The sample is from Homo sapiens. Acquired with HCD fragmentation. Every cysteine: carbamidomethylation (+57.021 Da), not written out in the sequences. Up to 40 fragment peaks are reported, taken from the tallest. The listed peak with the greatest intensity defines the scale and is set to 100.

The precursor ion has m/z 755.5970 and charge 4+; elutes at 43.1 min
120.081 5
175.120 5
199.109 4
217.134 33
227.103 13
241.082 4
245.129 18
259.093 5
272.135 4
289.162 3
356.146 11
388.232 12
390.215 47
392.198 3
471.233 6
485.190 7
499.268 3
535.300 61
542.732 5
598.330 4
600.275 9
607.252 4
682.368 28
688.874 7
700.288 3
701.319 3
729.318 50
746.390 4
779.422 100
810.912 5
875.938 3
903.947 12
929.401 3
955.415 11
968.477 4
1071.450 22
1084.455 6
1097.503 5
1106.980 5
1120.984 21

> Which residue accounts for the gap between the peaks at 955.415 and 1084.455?
The peaks are 129.040 apart, matching glutamate (E) with residue mass 129.043.

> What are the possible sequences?
AQRDEEPEEEGEEDLRDGGVPFFVNR
Probability correct: 99%

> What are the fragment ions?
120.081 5 imm. F
175.120 5 y1
199.109 4 internal EP-CO
217.134 33 internal PF-CO
227.103 13 internal EP
241.082 4 internal EE-H2O
245.129 18 internal PF
259.093 5 internal EE
272.135 4 y2-NH3
289.162 3 y2
356.146 11 internal EEP
388.232 12 y3
390.215 47 y6 2+
392.198 3 internal PFF
471.233 6 b4
485.190 7 internal EEPE
499.268 3 unknown
535.300 61 y4
542.732 5 b9 2+
598.330 4 unknown
600.275 9 b5
607.252 4 b10 2+
682.368 28 y5
688.874 7 y12 2+
700.288 3 b12 2+
701.319 3 a6
729.318 50 b6
746.390 4 y13 2+
779.422 100 y6
810.912 5 y14 2+
875.938 3 unknown
903.947 12 y16 2+
929.401 3 unknown
955.415 11 b8
968.477 4 unknown
1071.450 22 b19 2+
1084.455 6 b9
1097.503 5 y19 2+
1106.980 5 unknown
1120.984 21 b20 2+

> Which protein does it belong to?
Tubulinyl-Tyr carboxypeptidase 1 (VASH1, Q7L8A9), residues 39 to 64.

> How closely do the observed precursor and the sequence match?
m/z calculated: 755.5971. Resulting error: -0.1 ppm.

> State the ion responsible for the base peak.
m/z 779.422 is labelled y6, which refers to the last 6 residues (PFFVNR), charge 1+.